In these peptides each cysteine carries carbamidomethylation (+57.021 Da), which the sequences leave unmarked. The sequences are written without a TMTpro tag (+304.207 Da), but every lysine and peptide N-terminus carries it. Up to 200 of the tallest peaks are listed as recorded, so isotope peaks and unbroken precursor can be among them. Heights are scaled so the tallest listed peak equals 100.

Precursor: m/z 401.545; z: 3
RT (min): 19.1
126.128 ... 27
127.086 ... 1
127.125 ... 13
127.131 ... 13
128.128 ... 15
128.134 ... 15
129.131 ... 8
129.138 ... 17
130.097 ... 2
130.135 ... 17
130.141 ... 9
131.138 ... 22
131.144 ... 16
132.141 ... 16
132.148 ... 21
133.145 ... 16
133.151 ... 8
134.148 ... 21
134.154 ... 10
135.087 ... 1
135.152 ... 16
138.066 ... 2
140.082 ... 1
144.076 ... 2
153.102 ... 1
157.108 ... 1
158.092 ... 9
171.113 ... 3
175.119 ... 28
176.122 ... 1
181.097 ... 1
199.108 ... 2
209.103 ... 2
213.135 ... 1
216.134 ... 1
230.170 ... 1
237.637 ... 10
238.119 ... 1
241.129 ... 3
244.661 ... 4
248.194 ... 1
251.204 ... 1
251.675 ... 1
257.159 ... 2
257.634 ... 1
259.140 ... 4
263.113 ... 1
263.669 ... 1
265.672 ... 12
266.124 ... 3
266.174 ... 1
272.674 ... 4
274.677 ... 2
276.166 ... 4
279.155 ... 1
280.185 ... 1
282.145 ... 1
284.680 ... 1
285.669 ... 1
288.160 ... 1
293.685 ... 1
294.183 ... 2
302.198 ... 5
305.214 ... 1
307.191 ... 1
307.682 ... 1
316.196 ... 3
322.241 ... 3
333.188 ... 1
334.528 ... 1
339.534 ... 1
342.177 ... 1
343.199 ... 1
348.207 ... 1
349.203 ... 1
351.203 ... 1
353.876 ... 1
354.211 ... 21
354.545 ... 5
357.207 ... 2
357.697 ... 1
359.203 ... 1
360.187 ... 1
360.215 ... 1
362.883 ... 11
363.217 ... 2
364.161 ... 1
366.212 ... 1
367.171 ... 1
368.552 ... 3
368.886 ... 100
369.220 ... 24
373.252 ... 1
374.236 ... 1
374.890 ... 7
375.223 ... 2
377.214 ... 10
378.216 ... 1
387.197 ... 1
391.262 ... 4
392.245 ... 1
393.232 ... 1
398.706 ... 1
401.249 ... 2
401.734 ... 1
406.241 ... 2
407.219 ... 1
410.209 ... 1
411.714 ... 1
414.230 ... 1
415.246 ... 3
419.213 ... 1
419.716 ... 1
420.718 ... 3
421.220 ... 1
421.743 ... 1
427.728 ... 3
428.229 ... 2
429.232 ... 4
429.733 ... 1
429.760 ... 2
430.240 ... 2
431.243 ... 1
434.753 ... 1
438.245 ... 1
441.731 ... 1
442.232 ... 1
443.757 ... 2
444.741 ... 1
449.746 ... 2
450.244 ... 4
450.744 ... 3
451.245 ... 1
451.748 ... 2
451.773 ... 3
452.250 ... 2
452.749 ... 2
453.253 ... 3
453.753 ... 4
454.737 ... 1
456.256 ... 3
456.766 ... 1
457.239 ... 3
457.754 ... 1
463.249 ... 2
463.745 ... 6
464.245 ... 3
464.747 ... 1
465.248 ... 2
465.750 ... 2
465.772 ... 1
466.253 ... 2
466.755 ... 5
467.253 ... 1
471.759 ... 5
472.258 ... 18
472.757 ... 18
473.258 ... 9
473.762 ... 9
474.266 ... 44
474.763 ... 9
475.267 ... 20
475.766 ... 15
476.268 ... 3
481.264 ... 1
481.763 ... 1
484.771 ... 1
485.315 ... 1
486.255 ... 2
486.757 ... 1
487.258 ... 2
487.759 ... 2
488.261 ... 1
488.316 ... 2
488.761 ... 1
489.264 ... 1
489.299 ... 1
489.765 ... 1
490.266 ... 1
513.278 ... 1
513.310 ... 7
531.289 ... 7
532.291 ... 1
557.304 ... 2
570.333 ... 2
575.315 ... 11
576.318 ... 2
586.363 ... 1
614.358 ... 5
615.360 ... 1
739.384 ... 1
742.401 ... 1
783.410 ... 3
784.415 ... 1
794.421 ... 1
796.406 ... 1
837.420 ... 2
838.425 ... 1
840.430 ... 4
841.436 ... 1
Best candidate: S[Phospho]RTPTTR
Certainty: 95%
Runners-up: none in contention
Formula: C40[13C]7H85N14[15N]2O18P; Backbone bonds with an ion: 6 of 6; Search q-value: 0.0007; Stretches of unproven order: none
Annotated peaks:
- 175.119: y1
- 276.166: y2
- 377.214: y3
- 474.266: y4
- 237.637: y4²⁺
- 575.315: y5
- 288.160: y5²⁺
- 366.212: y6²⁺
- 157.108: y1-H2O
- 158.092: y1-NH3
- 259.140: y2-NH3
- 359.203: y3-H2O
- 360.187: y3-NH3
- 456.256: y4-H2O
- 457.239: y4-NH3
- 557.304: y5-H2O
- 279.155: y5-H2O²⁺
- 357.207: y6-H2O²⁺
- 357.697: y6-NH3²⁺
- 265.672: b2-H3PO4²⁺
- 316.196: b3-H3PO4²⁺
- 415.246: b5-H3PO4²⁺
- 465.772: b6-H3PO4²⁺
- 368.886: p-H3PO4³⁺
- 171.113: int. TP-CO
- 181.097: int. TP-H2O
- 199.108: int. TP
- 305.214: whole tag
- 126.128: reporter
- 127.125: reporter
- 127.131: reporter
- 128.128: reporter
- 128.134: reporter
- 129.131: reporter
- 129.138: reporter
- 130.135: reporter
- 130.141: reporter
- 131.138: reporter
- 131.144: reporter
- 132.141: reporter
- 132.148: reporter
- 133.145: reporter
- 133.151: reporter
- 134.148: reporter
- 134.154: reporter
- 135.152: reporter
- 176.122: y1 isotope
- 266.174: b2-H3PO4²⁺ isotope
- 369.220: p-H3PO4³⁺ isotope
- 378.216: y3 isotope
- 475.267: y4 isotope
- 476.268: y4 2nd isotope
- 576.318: y5 isotope

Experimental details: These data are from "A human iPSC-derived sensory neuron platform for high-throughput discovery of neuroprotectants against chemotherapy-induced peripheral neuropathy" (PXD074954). Species of origin: Homo sapiens. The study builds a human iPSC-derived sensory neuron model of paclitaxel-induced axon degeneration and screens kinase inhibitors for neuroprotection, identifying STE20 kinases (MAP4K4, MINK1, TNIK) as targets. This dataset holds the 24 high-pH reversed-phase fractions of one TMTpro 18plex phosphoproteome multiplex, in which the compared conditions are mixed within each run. The sample: run type: fraction series; extract: Fe-NTA phosphopeptide enrichment; fraction: 19. Enzymatic digestion was performed using trypsin. Acquisition: HCD on Orbitrap Ascend.